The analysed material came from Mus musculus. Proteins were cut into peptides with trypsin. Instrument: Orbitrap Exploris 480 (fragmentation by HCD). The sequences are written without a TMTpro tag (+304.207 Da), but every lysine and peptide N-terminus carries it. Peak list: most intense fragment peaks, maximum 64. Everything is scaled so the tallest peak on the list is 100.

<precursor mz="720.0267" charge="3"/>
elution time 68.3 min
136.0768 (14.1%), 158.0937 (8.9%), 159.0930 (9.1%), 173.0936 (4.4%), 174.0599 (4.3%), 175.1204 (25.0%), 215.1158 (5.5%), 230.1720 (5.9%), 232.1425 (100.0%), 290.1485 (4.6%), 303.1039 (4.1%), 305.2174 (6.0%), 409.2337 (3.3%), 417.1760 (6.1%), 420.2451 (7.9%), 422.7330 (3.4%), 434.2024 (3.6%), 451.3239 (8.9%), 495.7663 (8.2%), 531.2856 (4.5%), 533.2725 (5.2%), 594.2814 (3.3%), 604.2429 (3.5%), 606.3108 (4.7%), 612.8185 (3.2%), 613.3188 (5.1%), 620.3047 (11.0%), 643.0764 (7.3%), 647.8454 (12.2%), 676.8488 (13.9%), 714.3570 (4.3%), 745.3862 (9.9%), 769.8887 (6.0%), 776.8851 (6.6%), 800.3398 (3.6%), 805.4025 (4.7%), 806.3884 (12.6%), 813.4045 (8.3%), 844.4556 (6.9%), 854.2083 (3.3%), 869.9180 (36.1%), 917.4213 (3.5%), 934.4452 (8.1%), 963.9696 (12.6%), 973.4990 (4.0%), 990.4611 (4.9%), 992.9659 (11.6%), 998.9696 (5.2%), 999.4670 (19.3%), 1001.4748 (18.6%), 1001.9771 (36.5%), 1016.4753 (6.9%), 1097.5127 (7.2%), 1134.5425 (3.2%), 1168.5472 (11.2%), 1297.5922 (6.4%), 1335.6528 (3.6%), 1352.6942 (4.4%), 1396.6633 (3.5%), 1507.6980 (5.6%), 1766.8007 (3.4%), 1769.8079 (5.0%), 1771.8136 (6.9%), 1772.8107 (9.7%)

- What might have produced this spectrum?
  DGERVEAYQWSVSDGR, probability 0.99

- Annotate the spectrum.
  [(136.0768, "Y immonium"), (158.0937, "y1-NH3"), (159.0930, "W immonium"), (175.1204, "y1"), (215.1158, "y2-NH3"), (232.1425, "y2"), (305.2174, "whole tag"), (417.1760, "y4-NH3"), (420.2451, "b1"), (422.7330, "b5-NH3²⁺"), (434.2024, "y4"), (495.7663, "b6²⁺"), (531.2856, "b7²⁺"), (533.2725, "y5"), (606.3108, "b3"), (612.8185, "b8²⁺"), (620.3047, "y6"), (676.8488, "b9²⁺"), (714.3570, "parent-NH3³⁺"), (745.3862, "b4-NH3"), (769.8887, "b10²⁺"), (776.8851, "y13²⁺"), (806.3884, "y7"), (813.4045, "b11²⁺"), (844.4556, "b5-NH3"), (869.9180, "y15²⁺"), (917.4213, "y8-NH3"), (934.4452, "y8"), (963.9696, "b14²⁺"), (973.4990, "b6-NH3"), (1097.5127, "y9"), (1168.5472, "y10"), (1297.5922, "y11"), (1335.6528, "b9-NH3"), (1352.6942, "b9"), (1396.6633, "y12")]

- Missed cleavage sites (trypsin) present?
  n = 1; after R4.

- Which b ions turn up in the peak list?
  b1, b3, b6, b7, b8, b9, b10, b11 and b14.

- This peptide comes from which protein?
  Phospholipase A-2-activating protein (Plaa, P27612), residues 358 to 373.

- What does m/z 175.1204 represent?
  m/z 175.1204 is assigned as y1, that is, the last residue (R), charge 1+.